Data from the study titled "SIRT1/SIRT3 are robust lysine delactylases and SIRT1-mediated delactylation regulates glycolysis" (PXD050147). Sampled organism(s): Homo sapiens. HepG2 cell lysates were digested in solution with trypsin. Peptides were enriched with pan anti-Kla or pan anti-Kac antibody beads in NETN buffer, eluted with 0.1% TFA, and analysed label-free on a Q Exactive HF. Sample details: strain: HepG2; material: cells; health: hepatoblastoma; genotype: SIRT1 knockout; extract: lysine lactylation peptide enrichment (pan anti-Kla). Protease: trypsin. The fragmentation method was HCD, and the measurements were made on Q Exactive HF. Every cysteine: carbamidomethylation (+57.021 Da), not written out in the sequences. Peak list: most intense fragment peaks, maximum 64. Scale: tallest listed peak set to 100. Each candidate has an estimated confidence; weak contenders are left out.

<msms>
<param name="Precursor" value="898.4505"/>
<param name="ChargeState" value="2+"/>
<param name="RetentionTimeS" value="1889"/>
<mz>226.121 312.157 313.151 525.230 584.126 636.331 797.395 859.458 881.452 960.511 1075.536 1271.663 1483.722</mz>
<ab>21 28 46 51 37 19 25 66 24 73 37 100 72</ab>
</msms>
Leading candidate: SPQPDPVDTPASTK(+72.02)QR
Conf.: 0.40
Next best: another sequence or form - 0.60
Annotated peaks:
ion	m/z
y7	859.458
y8	960.511
y9	1075.536
y11	1271.663
y11++	636.331
y13	1483.722
b3	313.151
b5	525.230
y14-H2O++	797.395
DPV internal	312.157